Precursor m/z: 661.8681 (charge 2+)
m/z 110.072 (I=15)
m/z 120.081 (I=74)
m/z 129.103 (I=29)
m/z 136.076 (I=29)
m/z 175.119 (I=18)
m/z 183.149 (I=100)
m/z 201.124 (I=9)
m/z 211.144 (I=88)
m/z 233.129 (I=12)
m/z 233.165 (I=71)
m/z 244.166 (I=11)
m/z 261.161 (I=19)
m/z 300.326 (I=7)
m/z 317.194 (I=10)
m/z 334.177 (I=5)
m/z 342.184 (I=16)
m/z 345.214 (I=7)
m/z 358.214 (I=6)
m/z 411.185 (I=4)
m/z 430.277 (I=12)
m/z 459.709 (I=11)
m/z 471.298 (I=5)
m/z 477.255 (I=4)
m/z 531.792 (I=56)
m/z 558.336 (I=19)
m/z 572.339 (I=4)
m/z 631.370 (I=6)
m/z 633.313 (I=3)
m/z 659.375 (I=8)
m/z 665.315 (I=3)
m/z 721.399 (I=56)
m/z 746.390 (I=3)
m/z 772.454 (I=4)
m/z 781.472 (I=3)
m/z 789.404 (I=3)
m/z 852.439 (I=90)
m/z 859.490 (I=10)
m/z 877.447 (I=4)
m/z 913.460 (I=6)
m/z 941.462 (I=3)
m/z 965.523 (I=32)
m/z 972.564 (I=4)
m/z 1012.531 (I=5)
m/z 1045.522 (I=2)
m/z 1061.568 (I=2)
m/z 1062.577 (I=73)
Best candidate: FLPLMYQLAAR, 0.99
Molecular formula: C63H99N15O14S
Intensity explained: 81%
Residues whose order the peaks leave open: F1-L2
Interpreted peaks:
175.119 → y1
317.194 → y3
430.277 → y4
558.336 → y5
721.399 → y6
852.439 → y7
965.523 → y8
1062.577 → y9
531.792 → y9++
261.161 → b2
358.214 → b3
471.298 → b4
233.165 → a2
183.149 → int. LP-CO
211.144 → int. LP
342.184 → int. PLM
746.390 → int. PLMYQL
120.081 → immonium F
136.076 → immonium Y

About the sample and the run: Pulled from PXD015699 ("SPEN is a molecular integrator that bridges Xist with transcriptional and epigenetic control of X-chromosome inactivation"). The specimen is from Mus musculus. The sample: material: nuclear extract; extract: GFP-trap immunoprecipitate. Cleaved with trypsin. Instrument: Q Exactive HF-X, HCD.